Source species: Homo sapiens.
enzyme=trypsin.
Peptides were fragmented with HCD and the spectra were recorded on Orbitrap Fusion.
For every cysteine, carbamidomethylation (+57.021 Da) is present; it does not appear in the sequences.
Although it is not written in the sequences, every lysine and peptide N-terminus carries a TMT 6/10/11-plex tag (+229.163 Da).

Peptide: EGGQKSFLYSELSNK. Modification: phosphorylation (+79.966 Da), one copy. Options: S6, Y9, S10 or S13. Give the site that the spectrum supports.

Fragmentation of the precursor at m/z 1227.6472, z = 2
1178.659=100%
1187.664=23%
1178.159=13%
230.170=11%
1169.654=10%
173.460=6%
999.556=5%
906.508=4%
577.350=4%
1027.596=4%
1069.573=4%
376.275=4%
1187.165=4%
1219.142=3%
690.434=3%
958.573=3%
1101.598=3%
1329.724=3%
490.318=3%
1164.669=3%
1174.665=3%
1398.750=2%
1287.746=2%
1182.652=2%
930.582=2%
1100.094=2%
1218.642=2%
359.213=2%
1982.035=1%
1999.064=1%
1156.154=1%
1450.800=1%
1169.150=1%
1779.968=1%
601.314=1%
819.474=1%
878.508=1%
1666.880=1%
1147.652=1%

Checked against y7 at 1069.573, y8 at 1182.652 and y9 at 1329.724: S6 fits, no fit for Y9. y6 at 906.508, y7 at 1069.573 and y9 at 1329.724 will fit S6 but will not fit S10. Evidence: y3 at 577.350, y6 at 906.508 and y7 at 1069.573. Fits S6. Does not fit S13. The peptide is EGGQKS(ph)FLYSELSNK; the site is S6.

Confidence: almost certain, 99%
Fragment ions: prec-98^2 at 1178.659; cleaved tag at 230.170; y14-98^2 at 999.556; y6 at 906.508; y3 at 577.350; b6-98 at 1027.596; y7 at 1069.573; y1 at 376.275; prec-17^2 at 1219.142; y4 at 690.434; b5 at 958.573; y9 at 1329.724; y2 at 490.318; b7-98 at 1174.665; y10-98 at 1398.750; b8-98 at 1287.746; y8 at 1182.652; a5 at 930.582; prec-18^2 at 1218.642; b1 at 359.213; y12 at 1982.035; b9-98 at 1450.800; b12-98 at 1779.968; b4 at 601.314; y5 at 819.474; y11-98^2 at 878.508; b11-98 at 1666.880